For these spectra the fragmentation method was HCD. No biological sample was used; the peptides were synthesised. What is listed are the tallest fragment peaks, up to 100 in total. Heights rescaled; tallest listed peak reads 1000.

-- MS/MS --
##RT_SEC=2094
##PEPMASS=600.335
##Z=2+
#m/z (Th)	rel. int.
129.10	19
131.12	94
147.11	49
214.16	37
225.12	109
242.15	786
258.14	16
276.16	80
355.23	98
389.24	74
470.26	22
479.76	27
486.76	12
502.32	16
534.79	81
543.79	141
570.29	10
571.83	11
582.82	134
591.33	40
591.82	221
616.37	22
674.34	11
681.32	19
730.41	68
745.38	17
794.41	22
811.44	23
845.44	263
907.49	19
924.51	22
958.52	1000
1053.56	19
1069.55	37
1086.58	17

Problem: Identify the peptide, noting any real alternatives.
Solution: LQLDNNIIEK, 99%

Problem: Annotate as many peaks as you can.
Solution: y1 at 147.11; y2 at 276.16; y3 at 389.24; y4 at 502.32; y5 at 616.37; y6 at 730.41; y7 at 845.44; y8 at 958.52; y8(2+) at 479.76; y9 at 1086.58; y9(2+) at 543.79; b2 at 242.15; b3 at 355.23; b4 at 470.26; b7 at 811.44; b8 at 924.51; b9 at 1053.56; y1-H2O at 129.10; y2-H2O at 258.14; y9-NH3 at 1069.55; y9-H2O(2+) at 534.79; b2-NH3 at 225.12; b6-NH3 at 681.32; b7-NH3 at 794.41; b8-NH3 at 907.49; a2 at 214.16; parent-H2O(2+) at 591.33; parent-NH3(2+) at 591.82